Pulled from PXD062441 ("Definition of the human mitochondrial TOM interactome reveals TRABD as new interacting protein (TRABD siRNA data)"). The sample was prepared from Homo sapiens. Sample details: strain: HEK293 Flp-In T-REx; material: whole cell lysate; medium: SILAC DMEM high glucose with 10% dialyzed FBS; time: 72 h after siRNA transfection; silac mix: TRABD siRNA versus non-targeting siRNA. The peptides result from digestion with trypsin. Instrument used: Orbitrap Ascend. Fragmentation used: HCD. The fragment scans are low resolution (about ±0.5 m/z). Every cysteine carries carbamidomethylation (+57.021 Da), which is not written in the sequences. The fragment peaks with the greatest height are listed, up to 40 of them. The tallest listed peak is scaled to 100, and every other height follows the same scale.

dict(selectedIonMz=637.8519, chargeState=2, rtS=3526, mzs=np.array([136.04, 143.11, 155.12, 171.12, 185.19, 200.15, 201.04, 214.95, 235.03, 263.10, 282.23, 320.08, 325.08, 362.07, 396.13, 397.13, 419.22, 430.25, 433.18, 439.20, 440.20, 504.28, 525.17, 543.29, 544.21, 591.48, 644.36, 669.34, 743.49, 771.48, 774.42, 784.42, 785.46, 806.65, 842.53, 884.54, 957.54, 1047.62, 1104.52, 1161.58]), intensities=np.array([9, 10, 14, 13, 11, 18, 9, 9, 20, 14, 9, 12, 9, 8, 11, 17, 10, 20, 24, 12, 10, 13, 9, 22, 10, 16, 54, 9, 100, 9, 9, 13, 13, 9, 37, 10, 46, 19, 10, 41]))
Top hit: IGFDVVTLSGTR[+10.0083]
Chance of being right: 0.99
Modifications: a heavy SILAC label on R12; Molecular formula: C50[13C]6H93N11[15N]4O18; Calculated mass: 1273.6906 Da; Error: -1.0 ppm; Protein: Cancer-related nucleoside-triphosphatase (NTPCR, Q9BSD7); Position in protein: 48-59; Taxon: Homo sapiens; Observed mass: 1273.689 Da
Labelled peaks:
| m/z | ion |
|---|---|
| 185.19 | y1 |
| 430.25 | y4 |
| 543.29 | y5 |
| 644.36 | y6 |
| 743.49 | y7 |
| 842.53 | y8 |
| 957.54 | y9 |
| 1104.52 | y10 |
| 1161.58 | y11 |
| 171.12 | b2 |
| 433.18 | b4 |
| 143.11 | a2 |
| 504.28 | a5 |
| 544.21 | y5 13C |